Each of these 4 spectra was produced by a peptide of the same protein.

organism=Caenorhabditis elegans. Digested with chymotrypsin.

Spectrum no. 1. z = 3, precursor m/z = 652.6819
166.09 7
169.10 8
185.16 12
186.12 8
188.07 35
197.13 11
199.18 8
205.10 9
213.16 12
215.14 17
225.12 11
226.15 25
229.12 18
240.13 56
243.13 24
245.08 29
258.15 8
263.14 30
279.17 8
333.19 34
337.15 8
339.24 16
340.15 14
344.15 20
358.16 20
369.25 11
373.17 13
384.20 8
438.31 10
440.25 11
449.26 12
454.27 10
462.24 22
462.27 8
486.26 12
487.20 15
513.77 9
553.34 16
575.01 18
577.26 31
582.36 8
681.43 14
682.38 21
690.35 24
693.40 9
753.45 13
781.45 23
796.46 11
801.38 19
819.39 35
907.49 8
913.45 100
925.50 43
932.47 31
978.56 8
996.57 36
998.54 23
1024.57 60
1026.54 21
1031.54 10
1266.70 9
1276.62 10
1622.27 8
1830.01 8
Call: KDPKLVDEVIELDEKW (99%)
Assigned peaks: 205.10 = y1, 333.19 = y2, 339.24 = int(PKL), 340.15 = int(ELD-H2O), 344.15 = int(VDE), 358.16 = int(ELD), 373.17 = int(DEK), 438.31 = int(PKLV), 454.27 = int(DPKL), 462.24 = y3, 486.26 = int(LDEK), 487.20 = int(ELDE), 553.34 = int(PKLVD), 577.26 = y4, 582.36 = b5, 681.43 = b6, 682.38 = int(PKLVDE), 690.35 = y5, 796.46 = b7, 801.38 = y6-H2O, 819.39 = y6, 907.49 = b8-H2O, 925.50 = b8, 932.47 = y7, 996.57 = a9, 1024.57 = b9, 1031.54 = y8, 1266.70 = b11

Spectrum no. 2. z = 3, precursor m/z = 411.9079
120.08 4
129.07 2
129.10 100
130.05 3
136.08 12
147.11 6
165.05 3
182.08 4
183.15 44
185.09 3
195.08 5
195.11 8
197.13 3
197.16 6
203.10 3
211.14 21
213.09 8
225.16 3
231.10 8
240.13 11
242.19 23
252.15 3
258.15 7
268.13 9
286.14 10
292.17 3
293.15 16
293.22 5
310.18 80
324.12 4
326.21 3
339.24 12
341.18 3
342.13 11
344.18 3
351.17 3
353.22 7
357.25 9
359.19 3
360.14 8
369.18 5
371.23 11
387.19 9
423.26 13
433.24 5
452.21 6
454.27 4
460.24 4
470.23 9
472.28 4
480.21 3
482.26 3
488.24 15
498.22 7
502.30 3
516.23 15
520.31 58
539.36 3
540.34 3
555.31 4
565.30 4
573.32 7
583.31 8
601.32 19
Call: IKETELPIKY (99%)
Assigned peaks: 136.08 = immonium Y, 182.08 = y1, 225.16 = b2-NH3, 242.19 = b2, 252.15 = y4-NH3^2, 292.17 = y2-H2O, 293.15 = y2-NH3, 310.18 = y2, 339.24 = int(PIK), 341.18 = int(KET-H2O), 342.13 = int(ETE-H2O), 344.18 = int(TEL), 353.22 = b3-H2O, 359.19 = int(KET), 360.14 = int(ETE), 371.23 = b3, 423.26 = y3, 454.27 = b4-H2O, 472.28 = b4, 488.24 = int(KETE), 502.30 = y4-H2O, 520.31 = y4, 573.32 = a5, 583.31 = b5-H2O, 601.32 = b5

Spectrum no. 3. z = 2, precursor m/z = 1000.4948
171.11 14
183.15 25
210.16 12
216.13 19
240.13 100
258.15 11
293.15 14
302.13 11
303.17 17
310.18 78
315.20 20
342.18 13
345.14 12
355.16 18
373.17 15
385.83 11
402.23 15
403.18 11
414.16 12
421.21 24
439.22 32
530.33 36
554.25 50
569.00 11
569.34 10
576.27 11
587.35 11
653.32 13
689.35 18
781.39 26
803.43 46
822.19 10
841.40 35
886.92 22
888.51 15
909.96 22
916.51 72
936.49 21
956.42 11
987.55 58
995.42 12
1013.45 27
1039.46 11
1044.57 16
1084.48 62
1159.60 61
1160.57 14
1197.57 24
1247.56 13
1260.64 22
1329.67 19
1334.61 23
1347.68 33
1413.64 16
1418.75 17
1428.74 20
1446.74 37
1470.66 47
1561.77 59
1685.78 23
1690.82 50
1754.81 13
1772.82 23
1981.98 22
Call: KVSSKGSEIAGDTSVDEKY (99%)
Assigned peaks: 210.16 = b2-H2O, 216.13 = int(SK), 240.13 = int(EK-H2O), 258.15 = int(EK), 293.15 = y2-NH3, 302.13 = int(SVD), 303.17 = int(SSK), 310.18 = y2, 315.20 = b3, 345.14 = int(AGDT), 355.16 = int(DEK-H2O), 373.17 = int(DEK), 402.23 = b4, 403.18 = int(DTSV), 421.21 = y3-H2O, 439.22 = y3, 530.33 = b5, 554.25 = y4, 569.34 = b6-H2O, 587.35 = b6, 653.32 = y5, 781.39 = b16^2, 803.43 = b8, 841.40 = y7, 886.92 = y17^2, 888.51 = a9, 909.96 = b18^2, 916.51 = b9, 956.42 = y8, 987.55 = b10, 1013.45 = y9, 1044.57 = b11, 1084.48 = y10, 1159.60 = b12, 1197.57 = y11, 1260.64 = b13, 1329.67 = b14-H2O, 1347.68 = b14, 1413.64 = y13, 1418.75 = a15, 1428.74 = b15-H2O, 1446.74 = b15, 1470.66 = y14, 1561.77 = b16, 1685.78 = y16, 1690.82 = b17, 1754.81 = y17-H2O, 1772.82 = y17

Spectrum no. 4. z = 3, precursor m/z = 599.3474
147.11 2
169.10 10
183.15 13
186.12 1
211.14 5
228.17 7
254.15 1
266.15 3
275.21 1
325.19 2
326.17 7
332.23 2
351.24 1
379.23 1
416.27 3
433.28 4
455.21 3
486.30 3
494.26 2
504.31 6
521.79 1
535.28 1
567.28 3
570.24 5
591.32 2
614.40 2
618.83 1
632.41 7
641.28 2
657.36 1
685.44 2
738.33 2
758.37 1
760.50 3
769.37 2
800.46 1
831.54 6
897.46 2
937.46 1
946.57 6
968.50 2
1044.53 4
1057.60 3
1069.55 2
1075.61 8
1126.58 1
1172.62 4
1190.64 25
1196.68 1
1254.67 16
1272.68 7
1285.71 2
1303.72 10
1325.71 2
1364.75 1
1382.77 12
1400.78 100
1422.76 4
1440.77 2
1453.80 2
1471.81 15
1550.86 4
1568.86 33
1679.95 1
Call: VKPAPIDEDAKKATGKK (99%)
Assigned peaks: 147.11 = y1, 169.10 = int(PA), 186.12 = int(GK), 211.14 = b2-NH3, 228.17 = b2, 266.15 = int(PAP), 275.21 = y2, 326.17 = int(PID), 332.23 = y3, 379.23 = b4-NH3, 416.27 = y8^2, 433.28 = y4, 455.21 = int(PIDE), 486.30 = y5-H2O, 494.26 = int(PAPID), 504.31 = y5, 570.24 = int(PIDED), 614.40 = y6-H2O, 632.41 = y6, 641.28 = int(PIDEDA), 760.50 = y7, 831.54 = y8, 946.57 = y9, 1057.60 = y10-H2O, 1075.61 = y10, 1172.62 = y11-H2O, 1190.64 = y11, 1285.71 = y12-H2O, 1303.72 = y12, 1382.77 = y13-H2O, 1400.78 = y13, 1453.80 = y14-H2O, 1471.81 = y14, 1550.86 = y15-H2O, 1568.86 = y15

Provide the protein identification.
Probable serine--tRNA ligase, cytoplasmic (sars-1, Q18678).

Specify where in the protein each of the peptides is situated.
KDPKLVDEVIELDEKW (28-43), KVSSKGSEIAGDTSVDEKY (249-267), IKETELPIKY (285-294), VKPAPIDEDAKKATGKK (471-487).

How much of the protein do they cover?
The peptides include 62 of the 487 residues of the protein (13%).